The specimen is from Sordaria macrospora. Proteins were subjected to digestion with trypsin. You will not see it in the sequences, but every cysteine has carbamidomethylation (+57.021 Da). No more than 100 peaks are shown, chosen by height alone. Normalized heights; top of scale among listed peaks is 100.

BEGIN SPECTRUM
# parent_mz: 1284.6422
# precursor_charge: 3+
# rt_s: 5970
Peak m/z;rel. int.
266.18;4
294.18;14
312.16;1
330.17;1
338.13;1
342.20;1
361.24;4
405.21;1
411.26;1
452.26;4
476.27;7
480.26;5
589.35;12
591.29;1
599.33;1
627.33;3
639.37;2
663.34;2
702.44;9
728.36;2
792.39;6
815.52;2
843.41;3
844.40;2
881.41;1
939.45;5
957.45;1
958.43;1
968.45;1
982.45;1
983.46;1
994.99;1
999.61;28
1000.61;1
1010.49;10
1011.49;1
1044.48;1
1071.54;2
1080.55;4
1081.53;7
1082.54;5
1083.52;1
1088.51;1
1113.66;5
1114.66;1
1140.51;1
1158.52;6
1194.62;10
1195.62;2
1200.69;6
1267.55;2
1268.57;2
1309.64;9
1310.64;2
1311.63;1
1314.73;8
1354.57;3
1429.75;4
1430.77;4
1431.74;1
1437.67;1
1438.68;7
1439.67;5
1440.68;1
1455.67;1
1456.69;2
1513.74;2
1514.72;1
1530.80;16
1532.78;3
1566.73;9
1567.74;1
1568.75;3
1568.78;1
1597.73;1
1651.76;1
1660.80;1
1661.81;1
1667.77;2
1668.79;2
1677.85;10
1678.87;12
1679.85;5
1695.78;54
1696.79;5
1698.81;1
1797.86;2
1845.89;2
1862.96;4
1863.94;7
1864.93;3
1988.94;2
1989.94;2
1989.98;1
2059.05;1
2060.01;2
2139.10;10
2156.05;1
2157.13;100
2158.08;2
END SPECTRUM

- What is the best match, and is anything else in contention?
  VLESPHEFAALDEQEPPVWFTDNSNPSLILDTIK, 99%

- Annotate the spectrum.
  361.24 → y(3)
476.27 → y(4)
589.35 → y(5)
702.44 → y(6)
815.52 → y(7)
999.61 → y(9)
1113.66 → y(10)
1200.69 → y(11)
1314.73 → y(12)
1429.75 → y(13)
1530.80 → y(14)
1677.85 → y(15)
1863.94 → y(16)
2157.13 → y(19)
342.20 → b(3)
663.34 → b(6)
792.39 → b(7)
939.45 → b(8)
1010.49 → b(9)
1081.53 → b(10)
1194.62 → b(11)
1309.64 → b(12)
1438.68 → b(13)
1566.73 → b(14)
1695.78 → b(15)
1988.94 → b(18)
994.99 → b(18) 2+
2139.10 → y(19)-H2O
294.18 → internal PPV
312.16 → internal LES-H2O
330.17 → internal LES
411.26 → internal PSLI
480.26 → internal PPVW
627.33 → internal PPVWF
639.37 → internal PSLILD
1000.61 → y(9) isotope
1011.49 → b(9) isotope
1114.66 → y(10) isotope
1195.62 → b(11) isotope
1310.64 → b(12) isotope
1567.74 → b(14) isotope
1678.87 → y(15) isotope
1696.79 → b(15) isotope
1989.94 → b(18) isotope

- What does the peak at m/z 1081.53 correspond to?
  m/z 1081.53: b(10), the first 10 residues (VLESPHEFAA), charge 1+.

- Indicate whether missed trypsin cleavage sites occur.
  No, none.